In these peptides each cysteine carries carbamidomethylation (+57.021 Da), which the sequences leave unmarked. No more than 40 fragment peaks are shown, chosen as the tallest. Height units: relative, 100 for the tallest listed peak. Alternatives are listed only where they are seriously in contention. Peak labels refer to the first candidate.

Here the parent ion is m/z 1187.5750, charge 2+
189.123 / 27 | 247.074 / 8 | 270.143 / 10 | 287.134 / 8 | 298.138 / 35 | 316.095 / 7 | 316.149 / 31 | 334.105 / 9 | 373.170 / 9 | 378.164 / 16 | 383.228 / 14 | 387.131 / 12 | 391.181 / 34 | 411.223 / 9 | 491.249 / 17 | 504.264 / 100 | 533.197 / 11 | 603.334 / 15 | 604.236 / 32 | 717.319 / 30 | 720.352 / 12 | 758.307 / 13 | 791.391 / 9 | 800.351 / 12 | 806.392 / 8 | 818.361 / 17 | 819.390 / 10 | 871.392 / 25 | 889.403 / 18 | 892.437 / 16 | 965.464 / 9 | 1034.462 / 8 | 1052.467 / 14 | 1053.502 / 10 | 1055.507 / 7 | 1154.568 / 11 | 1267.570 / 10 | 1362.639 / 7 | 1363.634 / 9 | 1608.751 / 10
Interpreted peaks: 189.123 is y2 +LG | 391.181 is y4 +N(+0.98)S | 504.264 is y5 +I | 603.334 is y6 +V | 247.074 is b2 +DM | 334.105 is b3 +S | 533.197 is b5 +AQ | 604.236 is b6 +A | 717.319 is b7 +L | 818.361 is b8 +T | 889.403 is b9 +A | 1052.467 is b10 +Y | 1608.751 is b15 | 373.170 is y4-H2O | 316.095 is b3-H2O | 387.131 is b4-H2O | 800.351 is b8-H2O | 871.392 is b9-H2O | 1034.462 is b10-H2O | 1362.639 is b13-H2O | 287.134 is SAQ internal | 298.138 is IN(+0.98)S-H2O internal | 316.149 is IN(+0.98)S internal | 378.164 is DYV internal | 491.249 is LDYV internal | 1363.634 is b13-H2O M+1
Best match: DMSAQALTAYNTLLDYVIN(+0.98)SLG [very strong]
Modified residues: deamidation on N19
Chemical formula: C104H164N24O37S
Calculated mass: 2373.1410 Da
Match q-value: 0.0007
Neutral mass: 2373.135 Da
Stretches of unproven order: D1-M2, A4-Q5, N11-D15, N19-S20, L21-G22

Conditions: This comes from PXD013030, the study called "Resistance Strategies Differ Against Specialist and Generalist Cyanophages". Sample details: organism: Synechococcus; treatment: cyanophage infection. Digestion protease: trypsin. Acquisition: HCD on Q Exactive.